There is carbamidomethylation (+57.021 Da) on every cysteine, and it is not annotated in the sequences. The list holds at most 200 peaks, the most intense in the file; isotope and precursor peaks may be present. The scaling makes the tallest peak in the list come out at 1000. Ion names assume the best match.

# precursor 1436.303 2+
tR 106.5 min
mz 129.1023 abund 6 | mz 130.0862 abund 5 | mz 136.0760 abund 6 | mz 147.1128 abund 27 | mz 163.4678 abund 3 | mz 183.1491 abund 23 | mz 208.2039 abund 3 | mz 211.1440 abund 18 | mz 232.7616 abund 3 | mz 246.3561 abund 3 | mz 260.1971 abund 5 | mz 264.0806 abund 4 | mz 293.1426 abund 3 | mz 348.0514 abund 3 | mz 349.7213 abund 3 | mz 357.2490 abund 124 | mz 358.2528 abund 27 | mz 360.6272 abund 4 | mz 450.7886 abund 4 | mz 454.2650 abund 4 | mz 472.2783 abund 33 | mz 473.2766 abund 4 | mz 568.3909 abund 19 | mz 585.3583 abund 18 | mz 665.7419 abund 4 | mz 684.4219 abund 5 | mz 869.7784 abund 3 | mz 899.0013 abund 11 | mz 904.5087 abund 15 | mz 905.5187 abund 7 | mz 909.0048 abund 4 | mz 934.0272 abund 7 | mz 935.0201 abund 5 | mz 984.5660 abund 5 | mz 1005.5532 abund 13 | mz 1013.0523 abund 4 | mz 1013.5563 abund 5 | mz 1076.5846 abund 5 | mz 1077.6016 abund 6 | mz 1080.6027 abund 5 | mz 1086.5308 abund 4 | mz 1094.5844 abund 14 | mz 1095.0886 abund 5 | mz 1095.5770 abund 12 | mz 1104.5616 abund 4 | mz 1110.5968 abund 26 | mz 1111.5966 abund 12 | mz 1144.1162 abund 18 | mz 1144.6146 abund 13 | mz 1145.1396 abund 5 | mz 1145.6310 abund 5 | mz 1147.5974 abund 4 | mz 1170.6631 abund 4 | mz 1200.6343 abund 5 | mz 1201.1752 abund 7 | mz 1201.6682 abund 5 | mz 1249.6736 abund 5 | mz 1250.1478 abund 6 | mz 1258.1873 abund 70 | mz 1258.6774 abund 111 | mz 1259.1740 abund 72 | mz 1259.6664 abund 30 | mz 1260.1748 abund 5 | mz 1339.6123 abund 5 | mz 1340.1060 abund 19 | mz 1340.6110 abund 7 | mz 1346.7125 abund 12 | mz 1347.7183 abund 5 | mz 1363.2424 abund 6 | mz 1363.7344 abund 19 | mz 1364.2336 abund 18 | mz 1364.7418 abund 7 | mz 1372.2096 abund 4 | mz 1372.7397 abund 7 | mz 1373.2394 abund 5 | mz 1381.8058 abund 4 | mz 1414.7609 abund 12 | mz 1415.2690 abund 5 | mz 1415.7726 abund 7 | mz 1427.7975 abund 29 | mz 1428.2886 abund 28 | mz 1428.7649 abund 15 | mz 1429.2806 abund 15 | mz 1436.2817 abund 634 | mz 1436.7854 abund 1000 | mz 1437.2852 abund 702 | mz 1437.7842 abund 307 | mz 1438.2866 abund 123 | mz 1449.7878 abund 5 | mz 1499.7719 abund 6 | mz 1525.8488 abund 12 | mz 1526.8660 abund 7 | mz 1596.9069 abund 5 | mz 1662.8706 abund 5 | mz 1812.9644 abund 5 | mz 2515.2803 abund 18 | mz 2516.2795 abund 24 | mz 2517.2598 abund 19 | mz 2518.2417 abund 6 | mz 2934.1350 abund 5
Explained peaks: y1 +K = 147.1128; y2 +I = 260.1971; y3 +P = 357.2490; y4 +D = 472.2783; y5 +I = 585.3583; y6 +V = 684.4219; y8 +GY = 904.5087; y9 +T = 1005.5532; y10 +A = 1076.5846; y13 +AQA = 1346.7125; b5 = 568.3909; b11 = 1170.6631; b14 +LLE = 1525.8488; b15 +A = 1596.9069; b18^2 +QAA = 934.0272; b19^2 +T = 984.5660; b20^2 +G = 1013.0523; b21^2 +Y = 1094.5844; b22^2 +V = 1144.1162; b24^2 +ID = 1258.1873; b26^2 +PI = 1363.2424; y1-H2O = 129.1023; y1-NH3 = 130.0862; y4-H2O = 454.2650; y17-H2O = 1812.9644; y26-NH3^2 = 1363.7344; b24-NH3^2 = 1249.6736; p-NH3^2 = 1427.7975; int. PI-CO = 183.1491; int. PI = 211.1440; immonium Y = 136.0760; y3 isotope = 358.2528; y8 isotope = 905.5187; b20^2 isotope = 1013.5563; b21^2 isotope = 1095.0886; b22^2 isotope = 1144.6146; y13 isotope = 1347.7183; y26-NH3^2 isotope = 1364.2336; y26-NH3^2 2nd isotope = 1364.7418; p-NH3^2 isotope = 1428.2886
Match: KGIIRPGTAFELLEAQAATGYVIDPIK
How sure: 99%
Modified residues: none
Formula: C132H215N33O38
Calculated monoisotopic mass: 2870.5906 Da
Share of listed intensity explained: 16%
Bonds covered: 14 of 26

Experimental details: organism=Homo sapiens. Conditions of this sample: material: cultured cells; method: SILAC triplex (light, medium, heavy), Q Exactive HCD DDA; mixed cell types: embryonic stem cells, embryonic stem cell-derived MSC, bone marrow-derived MSC; extract: chromatin-bound protein fraction; fraction: 6. Cleaved with trypsin. Frag. method: HCD.